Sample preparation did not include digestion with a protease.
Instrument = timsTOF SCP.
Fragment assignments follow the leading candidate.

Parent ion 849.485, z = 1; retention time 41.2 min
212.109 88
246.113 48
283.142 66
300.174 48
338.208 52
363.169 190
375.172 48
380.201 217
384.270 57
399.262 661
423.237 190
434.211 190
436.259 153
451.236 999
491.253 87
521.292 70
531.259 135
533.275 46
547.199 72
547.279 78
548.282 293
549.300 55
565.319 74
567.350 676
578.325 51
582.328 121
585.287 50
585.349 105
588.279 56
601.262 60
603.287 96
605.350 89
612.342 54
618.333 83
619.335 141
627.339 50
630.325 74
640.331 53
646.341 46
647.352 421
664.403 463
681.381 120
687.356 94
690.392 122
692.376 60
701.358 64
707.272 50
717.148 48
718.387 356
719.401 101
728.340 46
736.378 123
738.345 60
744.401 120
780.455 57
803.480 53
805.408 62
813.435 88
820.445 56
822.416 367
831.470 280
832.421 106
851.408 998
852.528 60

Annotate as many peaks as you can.
b3	283.142
b4-NH3	363.169
b4	380.201
y4	399.262
a5	423.237
b5-NH3	434.211
internal-PAPVA	436.259
b5	451.236
b6-NH3	531.259
b6	548.282
y6	567.350
b7-NH3	630.325
b7	647.352
y7	681.381
a8	690.392
b8-NH3	701.358
b8	718.387
b8 13C	719.401
parent-H2O	831.470

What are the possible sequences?
APNPAPVAL - near certain, 99%

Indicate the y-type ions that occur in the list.
y4, y6 and y7.

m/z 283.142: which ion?
m/z 283.142: b3, the first 3 residues (APN), charge 1+.